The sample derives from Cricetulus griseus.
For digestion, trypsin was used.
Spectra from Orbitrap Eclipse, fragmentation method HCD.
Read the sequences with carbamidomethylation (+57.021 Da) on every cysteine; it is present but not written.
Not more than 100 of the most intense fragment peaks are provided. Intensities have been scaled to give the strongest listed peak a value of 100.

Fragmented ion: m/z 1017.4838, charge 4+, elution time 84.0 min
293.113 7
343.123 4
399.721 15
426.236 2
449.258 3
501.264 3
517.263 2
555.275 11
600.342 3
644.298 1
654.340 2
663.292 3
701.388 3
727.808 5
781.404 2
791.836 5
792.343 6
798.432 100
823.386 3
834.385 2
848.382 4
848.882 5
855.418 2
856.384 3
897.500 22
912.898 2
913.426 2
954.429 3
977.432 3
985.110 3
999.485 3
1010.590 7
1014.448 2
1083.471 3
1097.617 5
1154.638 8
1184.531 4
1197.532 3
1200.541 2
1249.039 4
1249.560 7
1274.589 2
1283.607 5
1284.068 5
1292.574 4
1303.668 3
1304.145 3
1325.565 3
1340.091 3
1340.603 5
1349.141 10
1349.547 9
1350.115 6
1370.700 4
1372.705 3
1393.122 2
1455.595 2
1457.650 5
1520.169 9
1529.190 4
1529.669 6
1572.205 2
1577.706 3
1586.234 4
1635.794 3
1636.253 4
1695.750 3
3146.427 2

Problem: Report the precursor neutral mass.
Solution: 4065.906 Da, found by subtracting 1.00728 from the m/z and multiplying the difference by 4.

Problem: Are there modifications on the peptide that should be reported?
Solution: No, none.

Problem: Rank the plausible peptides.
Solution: YEVSKSEMENQEQIEESKAQESISEGSLVPTVQEPK, 0.99

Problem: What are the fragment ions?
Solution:
| m/z | ion |
|---|---|
| 798.432 | y7+ |
| 897.500 | y8+ |
| 399.721 | y7++ |
| 555.275 | internal PTVQE |
| 1520.169 | b27-H2O++ |
| 1154.638 | y11+ |
| 1010.590 | y9+ |
| 293.113 | b2+ |
| 792.343 | b13++ 13C |
| 1340.603 | b23-NH3++ |
| 848.882 | b14++ 13C |
| 727.808 | b12++ |
| 1284.068 | b22-NH3++ |
| 1097.617 | y10+ |
| 791.836 | b13++ |
| 1370.700 | y13+ |
| 1529.190 | b27++ |
| 1184.531 | b20++ |
| 848.382 | b14++ |
| 1249.039 | b21++ |
| 1292.574 | b22++ |
| 1325.565 | b11+ |
| 1695.750 | b14+ |
| 1083.471 | b9+ |
| 449.258 | y8++ |
| 663.292 | b11++ |
| 701.388 | y6+ |
| 1197.532 | b10+ |
| 977.432 | b16++ |
| 1340.091 | b23-H2O++ |
| 954.429 | b8+ |
| 501.264 | y4+ |
| 823.386 | b7+ |
| 600.342 | y5+ |
| 426.236 | internal PTVQ |
| 912.898 | b15++ |
| 781.404 | y7-NH3+ |